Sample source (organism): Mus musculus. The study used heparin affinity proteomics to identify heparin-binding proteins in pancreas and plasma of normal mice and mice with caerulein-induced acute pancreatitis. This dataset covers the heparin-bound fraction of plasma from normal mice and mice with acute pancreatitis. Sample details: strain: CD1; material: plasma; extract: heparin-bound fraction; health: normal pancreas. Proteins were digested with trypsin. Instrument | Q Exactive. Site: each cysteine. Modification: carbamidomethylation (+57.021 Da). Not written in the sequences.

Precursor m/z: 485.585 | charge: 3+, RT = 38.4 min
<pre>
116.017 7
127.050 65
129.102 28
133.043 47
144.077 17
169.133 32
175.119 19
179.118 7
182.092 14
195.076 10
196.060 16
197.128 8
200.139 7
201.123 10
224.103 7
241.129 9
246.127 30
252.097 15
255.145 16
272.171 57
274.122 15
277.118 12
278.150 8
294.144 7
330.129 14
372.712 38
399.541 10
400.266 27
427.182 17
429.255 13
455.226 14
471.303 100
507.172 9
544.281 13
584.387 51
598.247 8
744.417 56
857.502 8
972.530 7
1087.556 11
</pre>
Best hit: GNPVDDICIAKPR
Match probability: 0.99
Other contenders: none
Modifications: only the fixed ones; Share of listed intensity explained: 74%; Protein match: Antithrombin-III (Serpinc1, P32261); Residues the ladder does not order: G1-V4
Peak assignments: 175.119: y_1+, 272.171: y_2+, 400.266: y_3+, 471.303: y_4+, 584.387: y_5+, 744.417: y_6+, 372.712: y_6++, 857.502: y_7+, 429.255: y_7++, 972.530: y_8+, 1087.556: y_9+, 544.281: y_9++, 598.247: b_6+, 255.145: y_2-NH3+, 252.097: b_3-NH3+, 144.077: a_2+, 241.129: a_3+, 169.133: int(PV-CO), 197.128: int(PV), 200.139: int(AK), 246.127: int(IC-CO), 274.122: int(IC), 330.129: int(VDD), 427.182: int(PVDD), 133.043: immonium C(cam)